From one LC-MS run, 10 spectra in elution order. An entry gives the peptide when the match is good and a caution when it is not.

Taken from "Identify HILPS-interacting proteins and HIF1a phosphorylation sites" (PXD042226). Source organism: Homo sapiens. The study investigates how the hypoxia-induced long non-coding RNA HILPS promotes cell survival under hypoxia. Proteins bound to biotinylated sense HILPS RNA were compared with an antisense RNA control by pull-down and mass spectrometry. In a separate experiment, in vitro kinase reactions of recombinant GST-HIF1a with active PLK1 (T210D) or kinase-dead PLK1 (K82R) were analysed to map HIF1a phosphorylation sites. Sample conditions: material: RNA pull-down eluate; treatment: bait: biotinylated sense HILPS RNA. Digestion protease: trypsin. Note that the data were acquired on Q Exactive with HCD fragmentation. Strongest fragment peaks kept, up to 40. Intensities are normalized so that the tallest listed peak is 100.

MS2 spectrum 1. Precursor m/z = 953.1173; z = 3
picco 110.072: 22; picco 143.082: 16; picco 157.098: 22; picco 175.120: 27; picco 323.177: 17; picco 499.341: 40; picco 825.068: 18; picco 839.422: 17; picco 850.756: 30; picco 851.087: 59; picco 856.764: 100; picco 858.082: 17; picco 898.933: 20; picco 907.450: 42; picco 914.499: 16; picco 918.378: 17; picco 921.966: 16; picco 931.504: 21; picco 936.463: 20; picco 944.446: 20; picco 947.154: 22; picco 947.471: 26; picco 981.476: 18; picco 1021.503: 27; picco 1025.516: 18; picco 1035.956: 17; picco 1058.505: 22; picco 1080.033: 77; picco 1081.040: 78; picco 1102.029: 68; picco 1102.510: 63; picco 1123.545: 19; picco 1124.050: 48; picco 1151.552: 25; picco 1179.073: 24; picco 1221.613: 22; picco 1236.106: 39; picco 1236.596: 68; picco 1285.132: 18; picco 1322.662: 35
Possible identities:
#1 SDSPPQSPTFPEAGHTSLYDEDKVPR 90%
Mods: none | Protein match: Acetyl-CoA carboxylase 1 (ACACA, Q13085) | Organism: Homo sapiens
Annotation: H immonium 110.072 | y1 175.120 | int(PPQ) 323.177 | y4 499.341 | y16-NH3²⁺ 898.933 | y16²⁺ 907.450 | y8 1021.503 | y19²⁺ 1080.033 | y20²⁺ 1123.545 | y20²⁺ 13C 1124.050 | y21-NH3²⁺ 1179.073 | y10 1221.613 | y22²⁺ 1236.106 | y11 1322.662

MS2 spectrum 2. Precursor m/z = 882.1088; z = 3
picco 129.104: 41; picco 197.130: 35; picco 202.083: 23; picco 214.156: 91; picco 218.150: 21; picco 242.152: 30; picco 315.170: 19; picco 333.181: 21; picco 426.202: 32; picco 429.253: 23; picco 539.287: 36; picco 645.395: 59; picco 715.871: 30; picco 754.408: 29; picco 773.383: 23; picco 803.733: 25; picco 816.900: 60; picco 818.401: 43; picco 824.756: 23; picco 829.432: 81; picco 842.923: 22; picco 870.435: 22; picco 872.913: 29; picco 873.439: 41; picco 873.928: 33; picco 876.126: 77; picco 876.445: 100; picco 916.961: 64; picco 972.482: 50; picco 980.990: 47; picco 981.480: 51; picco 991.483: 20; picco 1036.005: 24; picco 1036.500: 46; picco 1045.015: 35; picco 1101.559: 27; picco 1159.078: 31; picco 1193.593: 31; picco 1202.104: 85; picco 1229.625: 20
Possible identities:
#1 QISNLQQSISDAEQRGEN(+0.98)ALKDAK 75%
#2 QISNLQQSISDAEQ(+0.98)RGENALKDAK 20%
Protein match: Keratin, type II cytoskeletal 1 (KRT1, P04264) | Organism: Homo sapiens
Annotation, assuming the first: y1-H2O 129.104 | int(SN) 202.083 | a2 214.156 | y2 218.150 | b2 242.152 | y3-H2O 315.170 | y3 333.181 | b4-NH3 426.202 | b5-NH3 539.287 | y6 645.395 | y13²⁺ 715.871 | y14²⁺ 773.383 | y15²⁺ 816.900 | y16²⁺ 873.439 | prec-H2O³⁺ 876.126 | prec-NH3³⁺ 876.445 | y17²⁺ 916.961 | y18-NH3²⁺ 972.482 | y18²⁺ 980.990 | b18-H2O²⁺ 991.483 | b19²⁺ 1036.005 | y19-NH3²⁺ 1036.500 | y19²⁺ 1045.015 | y20²⁺ 1101.559 | y22-NH3²⁺ 1193.593 | y22²⁺ 1202.104

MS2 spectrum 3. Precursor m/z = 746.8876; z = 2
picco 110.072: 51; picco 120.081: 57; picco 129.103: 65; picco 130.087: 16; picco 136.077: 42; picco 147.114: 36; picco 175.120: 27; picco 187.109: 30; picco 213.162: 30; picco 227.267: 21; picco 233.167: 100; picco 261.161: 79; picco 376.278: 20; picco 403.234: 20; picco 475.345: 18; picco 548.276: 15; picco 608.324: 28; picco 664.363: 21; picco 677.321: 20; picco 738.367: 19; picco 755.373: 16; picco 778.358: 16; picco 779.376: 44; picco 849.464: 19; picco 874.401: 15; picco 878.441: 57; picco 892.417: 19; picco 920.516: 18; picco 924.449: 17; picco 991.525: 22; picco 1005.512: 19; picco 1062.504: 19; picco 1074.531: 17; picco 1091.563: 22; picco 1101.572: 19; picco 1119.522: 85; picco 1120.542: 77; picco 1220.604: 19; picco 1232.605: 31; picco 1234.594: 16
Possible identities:
#1 LFIGGLNTETNE(+57.02)K 65%
Annotation: F immonium 120.081 | y1-H2O 129.103 | y1-NH3 130.087 | y1 147.114 | a2 233.167 | b2 261.161 | y4 548.276 | y5 677.321 | prec-NH3²⁺ 738.367 | y6 778.358 | y7-H2O 874.401 | y7 892.417 | y9 1062.504 | y10 1119.522 | y11 1232.605

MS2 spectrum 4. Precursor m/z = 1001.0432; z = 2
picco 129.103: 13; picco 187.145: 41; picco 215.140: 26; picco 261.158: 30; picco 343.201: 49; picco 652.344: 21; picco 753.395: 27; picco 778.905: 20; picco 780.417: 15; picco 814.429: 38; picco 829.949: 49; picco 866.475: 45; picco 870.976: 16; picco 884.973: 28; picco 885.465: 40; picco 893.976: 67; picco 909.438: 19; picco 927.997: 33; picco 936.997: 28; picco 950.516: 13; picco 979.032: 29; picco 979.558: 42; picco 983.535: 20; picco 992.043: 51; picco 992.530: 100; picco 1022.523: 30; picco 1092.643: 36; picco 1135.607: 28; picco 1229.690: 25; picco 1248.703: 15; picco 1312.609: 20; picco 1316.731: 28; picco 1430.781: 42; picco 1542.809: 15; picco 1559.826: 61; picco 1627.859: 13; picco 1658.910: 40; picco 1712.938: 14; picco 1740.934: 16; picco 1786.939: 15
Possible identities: unidentified

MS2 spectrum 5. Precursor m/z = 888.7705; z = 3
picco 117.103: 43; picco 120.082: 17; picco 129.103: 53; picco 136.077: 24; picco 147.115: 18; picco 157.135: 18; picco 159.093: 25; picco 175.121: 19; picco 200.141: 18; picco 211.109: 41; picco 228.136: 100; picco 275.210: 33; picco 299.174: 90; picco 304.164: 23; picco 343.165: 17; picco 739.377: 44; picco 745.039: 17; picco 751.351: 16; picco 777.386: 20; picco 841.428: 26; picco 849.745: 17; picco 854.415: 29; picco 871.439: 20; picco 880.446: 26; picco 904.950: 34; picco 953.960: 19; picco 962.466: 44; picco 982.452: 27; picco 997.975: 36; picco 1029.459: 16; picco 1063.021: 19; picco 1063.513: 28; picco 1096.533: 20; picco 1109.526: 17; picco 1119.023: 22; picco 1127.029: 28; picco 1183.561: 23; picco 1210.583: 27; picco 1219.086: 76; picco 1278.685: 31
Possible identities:
#1 VQALEEANNDLENKIQ(+0.98)DWYDKK 65%
#2 VQALEEAN(+0.98)NDLENKIQDWYDKK 25%
Protein match: Keratin, type I cytoskeletal 9 (KRT9, P35527) | Organism: Homo sapiens
Annotation, assuming the first: y1-H2O 129.103 | Y immonium 136.077 | y1 147.115 | W immonium 159.093 | a2 200.141 | b2-NH3 211.109 | b2 228.136 | y2 275.210 | b3 299.174 | int(NDL) 343.165 | y5 739.377 | b15²⁺ 841.428 | y6 854.415 | y15-NH3²⁺ 953.960 | y15²⁺ 962.466 | y16²⁺ 997.975 | y8 1096.533 | y18²⁺ 1127.029 | y19²⁺ 1183.561 | y20-NH3²⁺ 1210.583 | y20²⁺ 1219.086

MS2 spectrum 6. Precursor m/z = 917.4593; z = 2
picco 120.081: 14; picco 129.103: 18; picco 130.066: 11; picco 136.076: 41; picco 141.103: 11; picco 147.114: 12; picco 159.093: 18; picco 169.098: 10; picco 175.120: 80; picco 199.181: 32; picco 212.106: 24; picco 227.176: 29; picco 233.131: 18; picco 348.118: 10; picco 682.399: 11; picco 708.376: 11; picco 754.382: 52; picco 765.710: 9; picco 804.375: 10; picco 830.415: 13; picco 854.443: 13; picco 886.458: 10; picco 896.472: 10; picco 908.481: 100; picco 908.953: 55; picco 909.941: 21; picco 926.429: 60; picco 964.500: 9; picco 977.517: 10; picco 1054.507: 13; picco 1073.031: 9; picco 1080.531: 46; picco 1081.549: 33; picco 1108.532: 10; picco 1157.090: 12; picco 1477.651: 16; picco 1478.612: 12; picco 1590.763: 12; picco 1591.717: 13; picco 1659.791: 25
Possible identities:
#1 LILYNDGDSLQYIER + a sodium ion in place of a proton (+21.982 Da) (site open) 30%
Annotation: Y immonium 136.076 | y1 175.120 | a2 199.181 | b2 227.176 | y5 708.376 | b6 754.382 | y13²⁺ 804.375 | y7 908.481 | prec-NH3²⁺ 908.953 | b8 926.429 | y9 1080.531 | b10-H2O 1108.532 | y12-NH3 1477.651 | b14 1659.791

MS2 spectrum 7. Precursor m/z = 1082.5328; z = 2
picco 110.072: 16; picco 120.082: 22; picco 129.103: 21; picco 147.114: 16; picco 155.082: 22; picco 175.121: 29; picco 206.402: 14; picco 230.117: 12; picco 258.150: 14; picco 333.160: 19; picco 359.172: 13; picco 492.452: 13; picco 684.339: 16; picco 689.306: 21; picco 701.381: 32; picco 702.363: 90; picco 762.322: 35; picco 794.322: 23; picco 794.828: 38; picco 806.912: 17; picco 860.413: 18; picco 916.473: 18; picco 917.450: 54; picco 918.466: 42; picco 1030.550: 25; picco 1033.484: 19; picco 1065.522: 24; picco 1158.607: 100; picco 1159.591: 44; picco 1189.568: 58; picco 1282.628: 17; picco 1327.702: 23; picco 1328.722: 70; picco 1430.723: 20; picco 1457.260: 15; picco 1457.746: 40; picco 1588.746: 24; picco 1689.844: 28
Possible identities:
#1 FGQAATMEGIGAIGGTPPAFN(+0.98)R 85%
Mods: deamidation on N21 | Protein match: Non-POU domain-containing octamer-binding protein (NONO, Q15233) | Organism: Homo sapiens
Annotation: F immonium 120.082 | y1 175.121 | b3 333.160 | b7-H2O 689.306 | y6 702.363 | y8 860.413 | y19²⁺ 916.473 | y9 917.450 | y10 1030.550 | y12 1158.607 | y14 1328.722 | y15 1457.746 | y17 1689.844

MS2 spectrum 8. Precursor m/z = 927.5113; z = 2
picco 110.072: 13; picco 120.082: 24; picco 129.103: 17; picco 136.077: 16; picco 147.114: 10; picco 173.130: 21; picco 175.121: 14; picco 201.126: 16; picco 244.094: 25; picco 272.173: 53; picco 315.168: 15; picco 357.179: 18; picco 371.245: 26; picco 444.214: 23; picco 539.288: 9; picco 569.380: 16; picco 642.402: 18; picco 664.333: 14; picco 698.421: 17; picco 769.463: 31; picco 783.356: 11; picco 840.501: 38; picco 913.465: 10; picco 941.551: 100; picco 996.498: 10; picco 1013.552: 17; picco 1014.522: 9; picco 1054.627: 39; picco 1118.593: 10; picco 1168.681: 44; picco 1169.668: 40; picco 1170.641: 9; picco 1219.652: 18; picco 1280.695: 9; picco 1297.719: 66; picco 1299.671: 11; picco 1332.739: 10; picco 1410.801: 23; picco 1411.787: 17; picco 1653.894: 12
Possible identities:
#1 TVNELQN(+0.98)LTAAEVVVPR 50%
#2 TVNELQ(+0.98)NLTAAEVVVPR 50%
Protein match: Insulin-like growth factor 2 mRNA-binding protein 1 (IGF2BP1, Q9NZI8) | Organism: Homo sapiens
Annotation, assuming the first: a2 173.130 | y1 175.121 | b2 201.126 | int(NE) 244.094 | y2 272.173 | b3 315.168 | int(NEL) 357.179 | y3 371.245 | b4 444.214 | b5-H2O 539.288 | y5 569.380 | y6 698.421 | y7 769.463 | b7-NH3 783.356 | y8 840.501 | b8 913.465 | y9 941.551 | b9-H2O 996.498 | b9 1014.522 | y10 1054.627 | y11 1169.668 | y12-NH3 1280.695 | y12 1297.719 | y13 1410.801 | y15 1653.894

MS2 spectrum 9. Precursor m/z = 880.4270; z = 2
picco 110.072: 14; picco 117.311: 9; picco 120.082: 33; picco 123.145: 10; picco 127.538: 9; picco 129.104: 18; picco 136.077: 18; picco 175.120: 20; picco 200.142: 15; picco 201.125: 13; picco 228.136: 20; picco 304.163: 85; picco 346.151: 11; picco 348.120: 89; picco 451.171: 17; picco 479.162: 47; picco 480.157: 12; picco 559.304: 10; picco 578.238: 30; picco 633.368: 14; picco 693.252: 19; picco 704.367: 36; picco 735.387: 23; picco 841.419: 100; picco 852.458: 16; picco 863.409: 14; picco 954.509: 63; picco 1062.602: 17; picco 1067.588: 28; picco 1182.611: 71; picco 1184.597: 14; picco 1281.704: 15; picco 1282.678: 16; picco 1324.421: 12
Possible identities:
#1 AYN(-17.03)M(+15.99)VDIIHSVVDER 70%
Annotation: H immonium 110.072 | Y immonium 136.077 | y1 175.120 | y2 304.163 | b4 479.162 | b5 578.238 | b6 693.252 | y6 704.367 | y7 841.419 | y8 954.509 | y9 1067.588 | y10 1182.611 | y11 1281.704

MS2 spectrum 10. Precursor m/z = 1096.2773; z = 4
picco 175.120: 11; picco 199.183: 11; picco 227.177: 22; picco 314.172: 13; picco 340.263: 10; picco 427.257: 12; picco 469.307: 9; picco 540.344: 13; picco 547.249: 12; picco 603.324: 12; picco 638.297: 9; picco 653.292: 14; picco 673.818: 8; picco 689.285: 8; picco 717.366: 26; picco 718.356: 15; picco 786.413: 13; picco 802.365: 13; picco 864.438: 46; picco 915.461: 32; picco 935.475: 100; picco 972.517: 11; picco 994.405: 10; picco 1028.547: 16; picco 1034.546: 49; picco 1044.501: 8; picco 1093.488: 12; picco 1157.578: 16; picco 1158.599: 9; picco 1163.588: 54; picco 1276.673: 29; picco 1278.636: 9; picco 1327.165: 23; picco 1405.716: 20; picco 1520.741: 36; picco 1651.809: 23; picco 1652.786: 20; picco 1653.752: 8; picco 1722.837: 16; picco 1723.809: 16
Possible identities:
#1 HGEEVTPEDVLSAAMYPDVFAH(+57.02)FKDFTATFGPLDSLNTR 15%
#2 HGEEVTPEDVLSAAMYPDVFAHFKDFTATFGPLD(+57.02)SLNTR 5%
#3 HGEEVTPEDVLSAAMYPDVFAHFK(+57.02)DFTATFGPLDSLNTR 5%
Annotation, assuming the first: y1 175.120 | b10²⁺ 547.249 | b12-H2O²⁺ 638.297 | b6 653.292 | b13-H2O²⁺ 673.818 | y9 972.517 | b10 1093.488 | y22²⁺ 1278.636 | y23²⁺ 1327.165